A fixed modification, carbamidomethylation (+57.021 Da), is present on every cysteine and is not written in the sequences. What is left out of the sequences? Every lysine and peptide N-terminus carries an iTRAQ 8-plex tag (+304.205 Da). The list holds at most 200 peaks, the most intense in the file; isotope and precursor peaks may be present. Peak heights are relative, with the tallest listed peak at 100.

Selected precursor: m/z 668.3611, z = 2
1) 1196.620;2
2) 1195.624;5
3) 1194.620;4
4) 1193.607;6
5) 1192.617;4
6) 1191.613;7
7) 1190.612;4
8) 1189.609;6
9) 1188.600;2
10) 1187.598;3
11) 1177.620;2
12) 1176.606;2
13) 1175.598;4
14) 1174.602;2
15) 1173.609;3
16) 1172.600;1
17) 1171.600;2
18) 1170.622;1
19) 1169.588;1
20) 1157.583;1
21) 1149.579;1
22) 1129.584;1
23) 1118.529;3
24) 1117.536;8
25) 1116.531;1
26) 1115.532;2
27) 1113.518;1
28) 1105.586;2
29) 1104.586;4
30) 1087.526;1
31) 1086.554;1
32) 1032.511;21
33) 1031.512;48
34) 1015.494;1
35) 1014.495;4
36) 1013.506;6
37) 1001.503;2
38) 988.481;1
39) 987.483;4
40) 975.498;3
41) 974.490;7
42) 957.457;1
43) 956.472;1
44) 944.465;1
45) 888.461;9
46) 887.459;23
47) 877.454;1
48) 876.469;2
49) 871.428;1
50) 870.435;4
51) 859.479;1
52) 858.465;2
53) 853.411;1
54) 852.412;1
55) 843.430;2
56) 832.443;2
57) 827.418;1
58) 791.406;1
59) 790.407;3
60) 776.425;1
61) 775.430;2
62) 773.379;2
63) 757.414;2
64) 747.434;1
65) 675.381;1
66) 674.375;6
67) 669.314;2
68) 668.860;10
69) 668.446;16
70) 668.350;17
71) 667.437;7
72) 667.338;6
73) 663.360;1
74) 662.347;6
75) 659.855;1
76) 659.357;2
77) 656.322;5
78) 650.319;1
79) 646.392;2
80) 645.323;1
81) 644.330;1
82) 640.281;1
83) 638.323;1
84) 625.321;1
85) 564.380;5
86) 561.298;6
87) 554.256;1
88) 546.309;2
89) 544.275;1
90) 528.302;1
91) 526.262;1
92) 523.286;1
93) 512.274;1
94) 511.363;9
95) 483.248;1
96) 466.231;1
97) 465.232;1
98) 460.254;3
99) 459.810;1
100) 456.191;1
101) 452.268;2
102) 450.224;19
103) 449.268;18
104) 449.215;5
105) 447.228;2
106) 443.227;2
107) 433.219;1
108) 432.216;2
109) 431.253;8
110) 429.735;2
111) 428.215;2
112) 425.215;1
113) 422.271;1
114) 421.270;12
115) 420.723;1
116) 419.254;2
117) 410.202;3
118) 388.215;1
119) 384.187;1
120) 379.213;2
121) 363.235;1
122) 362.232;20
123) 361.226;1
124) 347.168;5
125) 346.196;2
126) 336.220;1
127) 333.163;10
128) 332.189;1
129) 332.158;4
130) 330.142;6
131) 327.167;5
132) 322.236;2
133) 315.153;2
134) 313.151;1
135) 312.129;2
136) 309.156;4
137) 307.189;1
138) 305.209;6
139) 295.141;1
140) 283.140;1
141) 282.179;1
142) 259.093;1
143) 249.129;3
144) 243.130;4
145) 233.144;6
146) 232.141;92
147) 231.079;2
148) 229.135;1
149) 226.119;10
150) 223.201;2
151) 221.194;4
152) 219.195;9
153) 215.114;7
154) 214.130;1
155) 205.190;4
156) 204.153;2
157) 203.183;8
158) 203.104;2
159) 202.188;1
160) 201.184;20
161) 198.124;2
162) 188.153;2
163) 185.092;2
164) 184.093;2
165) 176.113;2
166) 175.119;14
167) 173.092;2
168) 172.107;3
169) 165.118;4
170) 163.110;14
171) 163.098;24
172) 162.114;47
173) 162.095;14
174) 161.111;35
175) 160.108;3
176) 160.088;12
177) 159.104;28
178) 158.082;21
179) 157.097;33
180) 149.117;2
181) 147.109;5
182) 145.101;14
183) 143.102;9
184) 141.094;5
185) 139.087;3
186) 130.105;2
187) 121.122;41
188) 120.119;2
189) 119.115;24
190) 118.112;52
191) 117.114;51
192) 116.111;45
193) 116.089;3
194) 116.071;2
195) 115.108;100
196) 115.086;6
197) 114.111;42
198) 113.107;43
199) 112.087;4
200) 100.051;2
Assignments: 175.119 = y1 +R, 232.141 = y2 +G, 347.168 = y3 +D, 460.254 = y4 +L, 561.298 = y5 +T, 662.347 = y6 +T, 790.407 = y7 +Q, 887.459 = y8 +P, 974.490 = y9 +S, 362.232 = b1 +G, 449.268 = b2 +S, 674.375 = b4 +PQ, 775.430 = b5 +T, 876.469 = b6 +T, 1104.586 = b8 +LD, 214.130 = y2-H2O, 215.114 = y2-NH3, 330.142 = y3-NH3, 443.227 = y4-NH3, 544.275 = y5-NH3, 644.330 = y6-H2O, 645.323 = y6-NH3, 773.379 = y7-NH3, 870.435 = y8-NH3, 956.472 = y9-H2O, 957.457 = y9-NH3, 431.253 = b2-H2O, 528.302 = b3-H2O, 757.414 = b5-H2O, 858.465 = b6-H2O, 421.270 = a2, 747.434 = a5, 659.357 = precursor-H2O 2+, 295.141 = internal SPQ-H2O, 309.156 = internal PQT-H2O, 313.151 = internal SPQ, 327.167 = internal PQT, 428.215 = internal PQTT, 656.322 = internal PQTTLD, 112.087 = imm R-NH3, 113.107 = reporter, 114.111 = reporter, 115.108 = reporter, 116.111 = reporter, 117.114 = reporter, 118.112 = reporter, 119.115 = reporter, 120.119 = reporter, 121.122 = reporter, 233.144 = y2 isotope, 363.235 = b1 isotope, 422.271 = a2 isotope, 659.855 = precursor-H2O 2+ isotope, 675.381 = b4 isotope, 791.406 = y7 isotope, 888.461 = y8 isotope, 975.498 = y9 isotope, 1105.586 = b8 isotope
Proposed sequence: GSPQTTLDGR
Probability: 99%
Also possible: none
Formula: C48[13C]7H94N17[15N]O20
Intensity explained: 50%
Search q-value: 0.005
From protein: Uncharacterized protein (PHATRDRAFT_44488, B7FUA4)
Residues: 139-148
Protein's organism: Phaeodactylum tricornutum
Precursor neutral mass: 1334.708 Da

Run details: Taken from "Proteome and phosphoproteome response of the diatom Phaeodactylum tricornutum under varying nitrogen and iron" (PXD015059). Source organism: Phaeodactylum tricornutum. Experimental condition: material: cells. Peptides were produced with trypsin as the protease. MS/MS acquired on LTQ Orbitrap Velos.